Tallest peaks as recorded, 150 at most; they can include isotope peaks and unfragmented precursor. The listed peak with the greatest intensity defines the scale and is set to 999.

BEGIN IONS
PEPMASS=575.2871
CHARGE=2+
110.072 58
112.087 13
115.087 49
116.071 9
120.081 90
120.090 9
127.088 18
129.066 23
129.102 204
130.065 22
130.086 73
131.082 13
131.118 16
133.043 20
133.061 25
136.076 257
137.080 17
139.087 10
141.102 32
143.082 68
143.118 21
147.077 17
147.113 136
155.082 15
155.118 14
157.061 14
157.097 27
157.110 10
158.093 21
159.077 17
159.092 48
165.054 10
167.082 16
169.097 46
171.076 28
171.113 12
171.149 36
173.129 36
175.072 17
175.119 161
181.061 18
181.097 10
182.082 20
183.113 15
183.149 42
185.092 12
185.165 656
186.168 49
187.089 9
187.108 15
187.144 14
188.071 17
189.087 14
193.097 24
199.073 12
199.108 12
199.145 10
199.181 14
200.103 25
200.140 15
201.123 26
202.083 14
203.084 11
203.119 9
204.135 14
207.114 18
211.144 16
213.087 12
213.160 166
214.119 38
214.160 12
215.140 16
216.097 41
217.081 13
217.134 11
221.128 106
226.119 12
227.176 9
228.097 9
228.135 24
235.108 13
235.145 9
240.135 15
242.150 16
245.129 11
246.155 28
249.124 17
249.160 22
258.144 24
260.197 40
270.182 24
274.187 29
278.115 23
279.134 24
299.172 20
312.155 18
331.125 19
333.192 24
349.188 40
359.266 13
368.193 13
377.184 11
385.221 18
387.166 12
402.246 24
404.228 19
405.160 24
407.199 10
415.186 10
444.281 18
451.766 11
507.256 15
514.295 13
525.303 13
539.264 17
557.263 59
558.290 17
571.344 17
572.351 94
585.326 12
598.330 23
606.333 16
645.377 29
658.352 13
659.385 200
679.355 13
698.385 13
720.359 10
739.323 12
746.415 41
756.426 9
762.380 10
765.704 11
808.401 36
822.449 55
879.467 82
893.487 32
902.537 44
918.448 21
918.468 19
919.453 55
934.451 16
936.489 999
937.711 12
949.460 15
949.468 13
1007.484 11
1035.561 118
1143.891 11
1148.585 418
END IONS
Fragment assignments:
115.087,a_2
120.081,imm F
129.102,y_1-18
130.086,y_1-17
143.082,b_2
147.113,y_1
159.092,imm W
214.119,b_3
333.192,y_2
404.228,y_3
679.355,y_5
808.401,y_6
918.448,y_7-18
1007.484,y_8
Proposed sequence: AAAQEFQAWK
Assignment confidence: more likely than not
Also possible: -
Observed mass: 1148.560 Da

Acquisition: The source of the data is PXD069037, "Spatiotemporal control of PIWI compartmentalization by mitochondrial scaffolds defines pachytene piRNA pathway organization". Organism: Mus musculus. Testis lysates immunoprecipitated with anti-ASZ1 or rabbit IgG on Protein A agarose; SDS elution, SP3 trypsin digestion; C18 PepMap 35-min gradient; Q Exactive HF-X, top-10 HCD DDA. Experimental condition: material: testis; genotype: wild type; time: adult; extract: immunoprecipitate. Proteolytic enzyme: trypsin. Fragment peaks have been charge-reduced to 1+ wherever their charge could be determined.